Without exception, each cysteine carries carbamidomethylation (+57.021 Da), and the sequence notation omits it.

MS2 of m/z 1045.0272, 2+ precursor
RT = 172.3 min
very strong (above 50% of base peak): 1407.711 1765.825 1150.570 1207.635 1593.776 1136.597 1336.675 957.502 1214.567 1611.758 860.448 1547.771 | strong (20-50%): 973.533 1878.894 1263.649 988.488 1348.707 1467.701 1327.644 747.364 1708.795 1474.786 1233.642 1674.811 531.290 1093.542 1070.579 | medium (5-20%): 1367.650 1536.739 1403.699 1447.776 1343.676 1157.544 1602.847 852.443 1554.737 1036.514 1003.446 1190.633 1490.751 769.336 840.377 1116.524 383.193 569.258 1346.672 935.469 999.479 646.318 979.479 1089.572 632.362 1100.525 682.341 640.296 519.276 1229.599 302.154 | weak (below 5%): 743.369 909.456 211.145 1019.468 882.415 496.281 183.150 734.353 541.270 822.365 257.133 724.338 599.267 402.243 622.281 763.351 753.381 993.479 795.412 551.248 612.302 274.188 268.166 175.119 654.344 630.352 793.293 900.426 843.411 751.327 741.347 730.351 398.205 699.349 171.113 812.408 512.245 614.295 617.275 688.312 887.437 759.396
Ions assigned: y1 +R at 175.119, y2 +V at 274.188, y4 +QE at 531.290, y5 +D at 646.318, y6 +T at 747.364, y7 +L at 860.448, y8 +I at 973.533, y9 +Y at 1136.597, y10 +A at 1207.635, y11 +E at 1336.675, y12 +A at 1407.711, y14 +GE at 1593.776, y15 +D at 1708.795, y16 +G at 1765.825, y17 +L at 1878.894, y18++ +P at 988.488, b2 +IP at 211.145, b5 +LGD at 496.281, b7 +GE at 682.341, b8 +A at 753.381, b9 +E at 882.415, b11 +AY at 1116.524, b12 +I at 1229.599, y18-H2O++ at 979.479, a2 at 183.150, a7 at 654.344, precursor-NH3++ at 1036.514, internal PLG at 268.166, internal PLGD at 383.193, internal PLGDGE at 569.258
Sequences that fit:
1. IPLGDGEAEAYILTDQEVR | 0.99
Calculated monoisotopic mass: 2088.0375 Da
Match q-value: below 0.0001
Neutral mass: 2088.040 Da
Looks chimeric with: VAMIGSGM[Oxidation]IGGTM[Oxidation]GYLCALR (2+), giving b2 at 171.113, b3 at 302.154, y4 at 519.276, b8 at 763.351, y7 at 852.443, y8 at 999.479, y9 at 1100.525, y10 at 1157.544, y11 at 1214.567, y12 at 1327.644

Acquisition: Organisms in this study: Homo sapiens and Toxoplasma gondii RH. The protease used was trypsin. Measured on Q Exactive HF.